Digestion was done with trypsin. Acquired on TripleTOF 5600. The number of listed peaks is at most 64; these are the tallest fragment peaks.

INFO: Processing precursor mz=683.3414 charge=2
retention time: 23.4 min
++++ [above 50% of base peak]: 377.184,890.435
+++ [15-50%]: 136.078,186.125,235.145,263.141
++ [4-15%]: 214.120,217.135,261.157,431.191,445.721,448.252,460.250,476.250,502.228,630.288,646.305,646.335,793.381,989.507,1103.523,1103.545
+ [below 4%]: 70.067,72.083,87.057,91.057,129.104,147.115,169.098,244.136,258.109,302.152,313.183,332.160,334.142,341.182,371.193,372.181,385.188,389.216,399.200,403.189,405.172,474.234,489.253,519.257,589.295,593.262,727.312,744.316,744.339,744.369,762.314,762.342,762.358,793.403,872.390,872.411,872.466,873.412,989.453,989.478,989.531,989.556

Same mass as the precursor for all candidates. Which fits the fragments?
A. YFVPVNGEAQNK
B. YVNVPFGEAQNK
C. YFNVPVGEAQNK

B = YVNVPFGEAQNK.

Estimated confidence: confident
Fragment ions: y1 at 147.12, y2 at 261.16, y3 at 389.22, y4 at 460.25, y5 at 589.30, y6 at 646.31, y7 at 793.38, y8 at 890.44, y8^2+ at 445.72, y9 at 989.51, y10 at 1103.55, b2 at 263.14, b3 at 377.18, b4 at 476.25, y1-H2O at 129.10, y3-NH3 at 372.18, y8-H2O at 872.41, y8-NH3 at 873.41, a2 at 235.15, a4 at 448.25, int VN-CO at 186.13, int VN at 214.12, int GEA at 258.11, int PFG at 302.15, int FGE at 334.14, int PFGE at 431.19, int PFGEA at 502.23, int PFGEAQ at 630.29, immonium P at 70.07, immonium V at 72.08, immonium Y at 136.08